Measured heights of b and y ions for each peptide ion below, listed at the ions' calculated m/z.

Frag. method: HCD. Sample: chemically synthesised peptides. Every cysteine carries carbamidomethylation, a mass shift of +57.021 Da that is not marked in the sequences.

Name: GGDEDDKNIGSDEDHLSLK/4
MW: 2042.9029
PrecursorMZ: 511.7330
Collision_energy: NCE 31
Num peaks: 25
115.050 201 b2
147.113 322 y1
230.077 134 b3
260.197 41 y2
299.190 35 y5++
347.229 117 y3
421.224 44 y7++
460.313 91 y4
478.738 161 y8++
485.919 70 y13+++
522.254 270 y9++
524.262 97 y14+++
550.765 999 y10++
562.604 183 y15+++
597.372 92 y5
605.618 225 y16+++
607.307 105 y11++
643.961 218 y17+++
664.328 91 y12++
712.399 121 y6
717.269 108 b7
728.376 64 y13++
831.312 316 b8
956.468 59 y8
1100.522 104 y10

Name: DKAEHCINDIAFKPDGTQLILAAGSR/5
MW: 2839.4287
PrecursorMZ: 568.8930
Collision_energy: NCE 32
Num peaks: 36
175.119 134 y1
244.129 33 b2
262.151 30 y2
287.669 39 y6++
315.166 29 b3
319.172 255 y3
344.211 15 y7++
371.153 35 b6++
390.210 531 y4
427.695 20 b7++
461.247 773 y5
484.716 57 b8++
542.230 395 b9++
574.331 999 y6
581.268 51 b5
598.772 189 b10++
634.290 169 b11++
638.300 74 b17+++
680.986 121 b18+++
687.415 112 y7
707.825 38 b12++
718.681 46 b19+++
756.376 31 b20+++
771.872 21 b13++
800.499 19 y8
854.383 45 b7
866.443 24 y24+++
877.912 18 b15++
906.423 34 b16++
956.947 112 b17++
1020.976 287 b18++
1077.518 89 b19++
1083.452 60 b9
1196.536 54 b10
1267.574 56 b11
1414.642 45 b12

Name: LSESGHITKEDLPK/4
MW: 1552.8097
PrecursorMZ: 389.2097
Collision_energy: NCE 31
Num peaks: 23
147.113 596 y1
201.123 143 b2
244.166 999 y2
357.250 262 y3
360.873 40 y9+++
362.685 23 b7++
365.211 69 y6++
408.891 34 y11+++
415.735 79 y7++
472.277 158 y4
480.916 30 y13+++
540.806 232 y9++
569.317 146 y10++
599.291 23 b11++
601.319 166 y5
611.278 38 b6
612.833 701 y11++
677.354 98 y12++
724.362 32 b7
729.414 97 y6
830.462 283 y7
943.546 155 y8
953.505 43 b9

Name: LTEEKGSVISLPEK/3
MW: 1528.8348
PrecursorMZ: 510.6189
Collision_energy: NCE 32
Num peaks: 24
147.113 266 y1
187.108 33 y3++
215.139 252 b2
276.155 58 y2
343.708 33 y6++
373.208 999 y3
422.724 14 b8++
465.269 17 y9++
486.292 123 y4
529.316 135 y10++
573.324 542 y5
593.838 110 y11++
601.319 38 b5
658.359 227 y12++
686.408 221 y6
708.883 550 y13++
745.373 88 b7
785.477 25 y7
844.441 149 b8
872.509 32 y8
929.530 180 y9
1044.557 25 b10
1057.625 24 y10
1186.668 17 y11